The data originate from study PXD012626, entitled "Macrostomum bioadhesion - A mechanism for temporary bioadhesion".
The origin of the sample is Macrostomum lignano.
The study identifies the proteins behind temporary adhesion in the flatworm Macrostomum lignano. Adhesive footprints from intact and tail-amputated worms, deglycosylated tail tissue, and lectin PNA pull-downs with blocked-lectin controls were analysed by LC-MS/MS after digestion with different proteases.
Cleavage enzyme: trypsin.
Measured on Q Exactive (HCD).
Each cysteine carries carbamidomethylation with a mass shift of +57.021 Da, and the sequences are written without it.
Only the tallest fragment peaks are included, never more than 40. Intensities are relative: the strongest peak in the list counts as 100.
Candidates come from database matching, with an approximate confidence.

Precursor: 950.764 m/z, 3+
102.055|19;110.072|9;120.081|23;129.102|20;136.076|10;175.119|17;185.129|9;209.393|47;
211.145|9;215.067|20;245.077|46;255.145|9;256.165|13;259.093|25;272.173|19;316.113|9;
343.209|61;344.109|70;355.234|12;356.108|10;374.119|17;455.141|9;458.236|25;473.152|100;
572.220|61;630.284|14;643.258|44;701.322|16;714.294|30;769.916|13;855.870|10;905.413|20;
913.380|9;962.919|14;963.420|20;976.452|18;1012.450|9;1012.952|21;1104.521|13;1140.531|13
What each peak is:
| m/z | ion |
|---|---|
| 175.12 | y1+ |
| 272.17 | y2+ |
| 343.21 | y3+ |
| 458.24 | y4+ |
| 630.28 | y6+ |
| 701.32 | y7+ |
| 905.41 | y9+ |
| 976.45 | y10+ |
| 855.87 | y17++ |
| 913.38 | y18++ |
| 962.92 | y19++ |
| 1012.45 | y20++ |
| 1104.52 | y22++ |
| 215.07 | b2+ |
| 344.11 | b3+ |
| 473.15 | b4+ |
| 572.22 | b5+ |
| 643.26 | b6+ |
| 714.29 | b7+ |
| 255.15 | y2-NH3+ |
| 455.14 | b4-H2O+ |
| 316.11 | a3+ |
| 185.13 | int. AL |
| 245.08 | int. DE |
| 256.17 | int. AAL |
| 259.09 | int. EE |
| 355.23 | int. VAAL |
| 356.11 | int. DEE-H2O |
| 374.12 | int. DEE |
| 102.06 | immonium E |
| 120.08 | immonium F |
| 963.42 | y19++ iso1 |
| 1012.95 | y20++ iso1 |
Hits:
  (ac)-GDEEVAALVVDNGSGMCKAGFAGDDAPR	0.99
Modified residues: acetylation on the N-terminus
Monoisotopic mass: 2849.2596 Da
Explained intensity: 87%
Backbone bonds with an ion: 18 of 27